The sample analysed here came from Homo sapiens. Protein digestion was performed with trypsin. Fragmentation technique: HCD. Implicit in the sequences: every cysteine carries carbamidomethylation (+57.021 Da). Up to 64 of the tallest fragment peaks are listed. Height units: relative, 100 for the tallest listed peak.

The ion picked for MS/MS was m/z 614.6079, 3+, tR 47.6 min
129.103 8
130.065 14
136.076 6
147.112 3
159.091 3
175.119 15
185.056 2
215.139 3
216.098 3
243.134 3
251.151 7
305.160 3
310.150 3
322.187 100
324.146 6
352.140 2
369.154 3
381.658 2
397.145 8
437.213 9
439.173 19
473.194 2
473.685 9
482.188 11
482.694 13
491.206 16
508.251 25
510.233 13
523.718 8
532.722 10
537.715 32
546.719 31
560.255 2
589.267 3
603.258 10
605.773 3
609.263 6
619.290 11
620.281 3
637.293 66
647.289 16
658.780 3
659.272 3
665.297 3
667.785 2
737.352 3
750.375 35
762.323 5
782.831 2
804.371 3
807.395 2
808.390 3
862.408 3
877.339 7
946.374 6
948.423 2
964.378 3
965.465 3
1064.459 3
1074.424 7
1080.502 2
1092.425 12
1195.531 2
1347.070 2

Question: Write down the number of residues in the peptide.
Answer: The peptide is 16 residues long.

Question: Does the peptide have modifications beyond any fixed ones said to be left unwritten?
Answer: Yes, as follows: deamidation on N7.

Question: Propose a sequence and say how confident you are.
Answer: SGDHLHN[Deamidated]DSQIEADFR (0.99)

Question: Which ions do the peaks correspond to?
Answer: y(1) (175.119) | y(2) (322.187) | y(3) (437.213) | y(4) (508.251) | y(5) (637.293) | y(6) (750.375) | y(8) (965.465) | y(9) (1080.502) | y(10) (1195.531) | b(4) (397.145) | b(5) (510.233) | b(6) (647.289) | b(6)(2+) (324.146) | b(7) (762.323) | b(7)(2+) (381.658) | b(8) (877.339) | b(8)(2+) (439.173) | b(9) (964.378) | b(9)(2+) (482.694) | b(10) (1092.425) | b(10)(2+) (546.719) | b(11)(2+) (603.258) | b(12)(2+) (667.785) | y(2)-NH3 (305.160) | y(5)-H2O (619.290) | y(5)-H2O(2+) (310.150) | y(10)-H2O(2+) (589.267) | b(9)-H2O (946.374) | b(9)-H2O(2+) (473.685) | b(10)-H2O (1074.424) | b(10)-H2O(2+) (537.715) | b(12)-H2O(2+) (658.780) | b(12)-NH3(2+) (659.272) | a(4) (369.154) | IE-CO internal (215.139) | SQ internal (216.098) | IE internal (243.134) | HL internal (251.151)

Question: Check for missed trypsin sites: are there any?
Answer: None.